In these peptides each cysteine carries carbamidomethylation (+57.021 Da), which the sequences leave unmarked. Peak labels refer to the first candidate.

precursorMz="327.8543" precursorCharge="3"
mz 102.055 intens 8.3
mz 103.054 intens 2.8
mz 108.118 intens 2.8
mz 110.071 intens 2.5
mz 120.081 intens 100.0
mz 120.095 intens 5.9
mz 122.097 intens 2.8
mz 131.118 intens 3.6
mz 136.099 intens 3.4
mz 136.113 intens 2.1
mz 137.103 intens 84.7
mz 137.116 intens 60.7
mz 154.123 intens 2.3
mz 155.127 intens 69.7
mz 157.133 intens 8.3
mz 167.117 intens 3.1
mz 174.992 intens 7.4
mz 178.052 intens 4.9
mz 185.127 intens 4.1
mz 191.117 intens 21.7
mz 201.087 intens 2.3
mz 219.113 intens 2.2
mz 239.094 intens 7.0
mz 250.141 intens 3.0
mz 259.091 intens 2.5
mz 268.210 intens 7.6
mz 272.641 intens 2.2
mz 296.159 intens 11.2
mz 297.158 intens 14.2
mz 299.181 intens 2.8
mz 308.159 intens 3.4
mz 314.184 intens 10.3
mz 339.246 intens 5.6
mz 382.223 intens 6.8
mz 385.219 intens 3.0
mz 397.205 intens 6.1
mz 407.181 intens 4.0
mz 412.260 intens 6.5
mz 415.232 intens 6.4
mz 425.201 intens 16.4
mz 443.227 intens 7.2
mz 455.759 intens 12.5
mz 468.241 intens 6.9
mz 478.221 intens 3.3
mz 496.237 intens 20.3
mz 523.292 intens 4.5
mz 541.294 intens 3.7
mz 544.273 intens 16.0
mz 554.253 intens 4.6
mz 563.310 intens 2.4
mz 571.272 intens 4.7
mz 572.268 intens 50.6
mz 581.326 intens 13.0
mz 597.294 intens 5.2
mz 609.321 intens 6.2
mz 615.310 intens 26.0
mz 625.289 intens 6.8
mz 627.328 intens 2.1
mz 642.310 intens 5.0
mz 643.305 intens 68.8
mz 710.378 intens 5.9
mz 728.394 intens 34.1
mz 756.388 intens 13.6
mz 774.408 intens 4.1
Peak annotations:
mz,ion
102.055,immonium E
120.081,immonium F
137.116,y1-18
155.127,y1
191.117,a2
219.113,b2
268.210,y2
339.246,y3
382.223,y6^2
385.219,b3
425.201,internal R[Label:13C(6)15N(4)]EE
443.227,internal FR[Label:13C(6)15N(4)]E
455.759,y7^2
496.237,internal R[Label:13C(6)15N(4)]EEA
572.268,internal FR[Label:13C(6)15N(4)]EE
615.310,a5
625.289,b5-18
643.305,b5
Best match: AFR[Label:13C(6)15N(4)]EEAIK[Label:13C(6)15N(2)], 99%
PTMs: a heavy SILAC label on R3 and a heavy SILAC label on K8
Intensity explained: 58%
Cleavages seen: 6 of 7
From protein: X-ray repair cross-complementing protein 5 (XRCC5, P13010)
Observed mass: 980.541 Da
Residues whose order the peaks leave open: none

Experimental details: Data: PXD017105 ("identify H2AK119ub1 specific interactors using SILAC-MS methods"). Sample organism: Homo sapiens. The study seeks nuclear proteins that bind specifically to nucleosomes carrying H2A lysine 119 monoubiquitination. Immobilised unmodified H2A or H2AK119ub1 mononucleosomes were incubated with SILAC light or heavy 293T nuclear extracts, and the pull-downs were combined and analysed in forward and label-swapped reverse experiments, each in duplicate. Sample conditions: strain: HEK293T; material: nuclear extract pull-down; extract: mononucleosome pull-down, in-gel digest; bait: H2AK119ub1 mononucleosome and unmodified H2A mononucleosome mixed. Digestion enzyme: trypsin. The instrument in this experiment was Q Exactive; ions were fragmented by HCD.